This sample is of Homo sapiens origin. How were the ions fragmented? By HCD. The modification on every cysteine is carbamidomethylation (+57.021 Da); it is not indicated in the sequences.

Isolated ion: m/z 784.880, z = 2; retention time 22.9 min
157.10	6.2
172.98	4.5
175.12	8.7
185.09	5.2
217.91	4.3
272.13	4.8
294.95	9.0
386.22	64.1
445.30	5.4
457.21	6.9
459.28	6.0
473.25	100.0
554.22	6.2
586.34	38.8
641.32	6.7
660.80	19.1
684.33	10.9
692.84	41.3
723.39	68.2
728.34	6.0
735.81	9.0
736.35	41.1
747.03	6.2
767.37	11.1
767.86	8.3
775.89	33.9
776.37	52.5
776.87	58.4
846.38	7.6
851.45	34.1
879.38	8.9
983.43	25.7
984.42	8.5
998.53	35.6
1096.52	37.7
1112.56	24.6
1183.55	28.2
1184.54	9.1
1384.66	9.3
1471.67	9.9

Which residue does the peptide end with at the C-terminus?
That is arginine (R).

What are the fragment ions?
y1 175.12; y3 386.22; y4 473.25; y5 586.34; y6 723.39; y7 851.45; y8 998.53; y9 1112.56; y12++ 692.84; y13++ 736.35; b2 185.09; b3 272.13; b5 457.21; b8 846.38; b9 983.43; b10 1096.52; b11 1183.55; y12-NH3++ 684.33; b6-NH3 554.22; a2 157.10; parent-H2O++ 775.89; parent-NH3++ 776.37; parent-NH3++ isotope 776.87

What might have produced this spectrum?
PSSGQNFQHLSPNR, confident, 99%

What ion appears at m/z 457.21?
Identity of m/z 457.21: b5 - the first 5 residues (PSSGQ), charge 1+.